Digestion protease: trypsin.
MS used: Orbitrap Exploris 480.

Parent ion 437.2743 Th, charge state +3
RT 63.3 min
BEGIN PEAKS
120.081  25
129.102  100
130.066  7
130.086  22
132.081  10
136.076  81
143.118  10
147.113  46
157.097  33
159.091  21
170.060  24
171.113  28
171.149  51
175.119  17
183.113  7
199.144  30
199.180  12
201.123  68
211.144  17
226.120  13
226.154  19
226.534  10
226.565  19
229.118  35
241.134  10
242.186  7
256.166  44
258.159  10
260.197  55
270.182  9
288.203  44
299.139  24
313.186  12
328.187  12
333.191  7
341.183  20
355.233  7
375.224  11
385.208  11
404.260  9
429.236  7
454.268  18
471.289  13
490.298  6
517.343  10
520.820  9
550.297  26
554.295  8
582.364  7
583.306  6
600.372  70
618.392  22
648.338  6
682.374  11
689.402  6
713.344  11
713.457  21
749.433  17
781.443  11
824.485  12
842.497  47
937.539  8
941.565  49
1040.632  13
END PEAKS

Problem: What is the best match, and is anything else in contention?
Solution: IGVVVELPKDLK 0.99

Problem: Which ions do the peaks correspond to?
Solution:
- 129.102: y(1)-18
- 130.086: y(1)-17
- 143.118: a(2)
- 147.113: y(1)
- 171.113: b(2)
- 242.186: a(3)
- 256.166: internal-GVV
- 260.197: y(2)
- 270.182: b(3)
- 328.187: internal-VVE
- 341.183: internal-PKD
- 355.233: internal-GVVV
- 375.224: y(3)
- 454.268: internal-LPKD
- 471.289: y(8)^2
- 520.820: y(9)^2
- 600.372: y(5)
- 713.457: y(6)
- 824.485: y(7)-18
- 842.497: y(7)
- 941.565: y(8)
- 1040.632: y(9)

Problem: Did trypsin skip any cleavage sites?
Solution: Cleavage was missed after K9, for a total of 1.

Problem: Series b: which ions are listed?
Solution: b2 and b3.